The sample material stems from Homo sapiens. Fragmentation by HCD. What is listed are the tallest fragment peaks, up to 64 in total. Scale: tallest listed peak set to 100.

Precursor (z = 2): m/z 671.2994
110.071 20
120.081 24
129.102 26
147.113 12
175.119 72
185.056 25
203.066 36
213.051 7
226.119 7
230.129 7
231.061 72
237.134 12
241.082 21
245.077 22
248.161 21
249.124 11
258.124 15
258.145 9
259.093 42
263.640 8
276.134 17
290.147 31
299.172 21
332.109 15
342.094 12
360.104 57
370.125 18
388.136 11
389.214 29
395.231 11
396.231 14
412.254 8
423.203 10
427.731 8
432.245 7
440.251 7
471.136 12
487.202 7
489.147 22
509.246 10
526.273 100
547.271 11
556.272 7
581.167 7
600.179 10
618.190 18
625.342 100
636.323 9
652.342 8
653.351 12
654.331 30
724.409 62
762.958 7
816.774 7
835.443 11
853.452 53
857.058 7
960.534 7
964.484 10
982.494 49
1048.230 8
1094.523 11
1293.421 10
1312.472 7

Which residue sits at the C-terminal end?
Arginine (R)

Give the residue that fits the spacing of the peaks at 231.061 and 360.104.
The separation is 129.043, consistent with glutamate (E) at residue mass 129.043.

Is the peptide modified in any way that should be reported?
No, there is none to report.

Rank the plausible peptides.
1. DDEEEVVHVDR (99%)

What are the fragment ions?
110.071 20 Imm-H
120.081 24 ?
129.102 26 ?
147.113 12 ?
175.119 72 y1
185.056 25 ?
203.066 36 a2
213.051 7 b2-H2O
226.119 7 ?
230.129 7 ?
231.061 72 b2
237.134 12 internal VH
241.082 21 internal EE-H2O
245.077 22 internal DE
248.161 21 ?
249.124 11 ?
258.124 15 ?
258.145 9 ?
259.093 42 internal EE
263.640 8 ?
276.134 17 ?
290.147 31 y2
299.172 21 ?
332.109 15 a3
342.094 12 b3-H2O
360.104 57 b3
370.125 18 internal EEE-H2O
388.136 11 internal EEE
389.214 29 y3
395.231 11 ?
396.231 14 ?
412.254 8 ?
423.203 10 ?
427.731 8 ?
432.245 7 ?
440.251 7 ?
471.136 12 b4-H2O
487.202 7 internal EEEV
489.147 22 b4
509.246 10 y4-NH3
526.273 100 y4
547.271 11 y9-H2O++
556.272 7 y9++
581.167 7 ?
600.179 10 b5-H2O
618.190 18 b5
625.342 100 y5
636.323 9 ?
652.342 8 ?
653.351 12 ?
654.331 30 ?
724.409 62 y6
762.958 7 ?
816.774 7 ?
835.443 11 y7-H2O
853.452 53 y7
857.058 7 ?
960.534 7 ?
964.484 10 y8-H2O
982.494 49 y8
1048.230 8 ?
1094.523 11 ?
1293.421 10 ?
1312.472 7 ?

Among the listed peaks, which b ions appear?
b2, b3, b4 and b5.

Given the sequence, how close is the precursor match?
theoretical_mz=671.2995; error=-0.1 ppm.